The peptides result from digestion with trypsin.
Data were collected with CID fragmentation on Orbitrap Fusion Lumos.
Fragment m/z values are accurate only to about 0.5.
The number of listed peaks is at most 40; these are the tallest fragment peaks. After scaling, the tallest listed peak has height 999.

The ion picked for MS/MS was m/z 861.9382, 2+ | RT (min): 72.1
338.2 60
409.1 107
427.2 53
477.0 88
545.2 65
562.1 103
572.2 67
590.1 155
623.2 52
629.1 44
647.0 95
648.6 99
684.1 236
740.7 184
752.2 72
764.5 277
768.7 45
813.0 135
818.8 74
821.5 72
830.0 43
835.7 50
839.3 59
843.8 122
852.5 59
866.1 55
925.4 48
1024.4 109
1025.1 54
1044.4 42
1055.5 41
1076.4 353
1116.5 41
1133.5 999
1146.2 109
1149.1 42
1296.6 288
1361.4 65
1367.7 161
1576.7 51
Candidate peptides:
  ELIAYGPINENFSQK (99%)
Formula: C78H119N19O25
Calculated mass: 1721.8625 Da
Error: -0.3 ppm
Intensity explained: 69%
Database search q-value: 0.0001
Precursor neutral mass: 1721.862 Da
Assignments:
- 1133.5: y10
- 1076.4: y9
- 1296.6: y11
- 684.1: y12^2+
- 740.7: y13^2+
- 1367.7: y12
- 590.1: b5
- 409.1: b4-18
- 562.1: a5
- 648.6: y11^2+
- 647.0: b6
- 752.2: y6
- 572.2: b5-18
- 1361.4: b12
- 338.2: b3-18
- 839.3: b8-18
- 866.1: y7
- 427.2: b4
- 623.2: y5
- 629.1: b6-18
- 1116.5: y10-17